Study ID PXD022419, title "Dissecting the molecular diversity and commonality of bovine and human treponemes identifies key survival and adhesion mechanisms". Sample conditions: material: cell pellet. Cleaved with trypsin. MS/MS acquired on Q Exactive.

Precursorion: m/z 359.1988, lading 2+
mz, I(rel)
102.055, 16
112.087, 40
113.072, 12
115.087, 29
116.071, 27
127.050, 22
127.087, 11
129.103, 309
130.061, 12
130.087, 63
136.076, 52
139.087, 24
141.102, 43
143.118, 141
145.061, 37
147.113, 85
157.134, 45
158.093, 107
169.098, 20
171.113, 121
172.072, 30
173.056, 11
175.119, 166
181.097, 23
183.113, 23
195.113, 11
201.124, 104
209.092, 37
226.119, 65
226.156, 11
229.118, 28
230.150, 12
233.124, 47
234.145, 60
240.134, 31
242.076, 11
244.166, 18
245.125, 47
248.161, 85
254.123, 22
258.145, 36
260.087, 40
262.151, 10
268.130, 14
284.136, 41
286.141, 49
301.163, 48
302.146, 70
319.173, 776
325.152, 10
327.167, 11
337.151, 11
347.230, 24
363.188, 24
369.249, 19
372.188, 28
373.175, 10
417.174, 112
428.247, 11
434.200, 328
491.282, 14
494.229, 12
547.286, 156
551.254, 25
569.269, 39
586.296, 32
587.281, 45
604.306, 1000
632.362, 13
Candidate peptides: {"IGIDGSR": 0.99}
Molecular formula: C29H52N10O11
Calculated monoisotopic mass: 716.3817 Da
Mass error: +1.9 ppm
Backbone bonds with an ion: 6 of 6
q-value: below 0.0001
Protein match: Acetate kinase (ackA, A0A0B7H073)
Order taken from the database: none
Interpreted peaks:
imm(R-NH3)	112.09
internal GS-H2O	127.05
a2	143.12
internal GS	145.06
y1-NH3	158.09
b2	171.11
internal DG	173.06
y1	175.12
internal ID-CO	201.12
y4-NH3++	209.09
internal ID	229.12
internal DGS-H2O	242.08
y2-NH3	245.13
internal DGS	260.09
y2	262.15
internal GID	286.14
y3-H2O	301.16
y3-NH3	302.15
y3	319.17
internal IDGS	373.18
y4-NH3	417.17
y4	434.20
y5	547.29
y6-H2O	586.30
y6-NH3	587.28
y6	604.31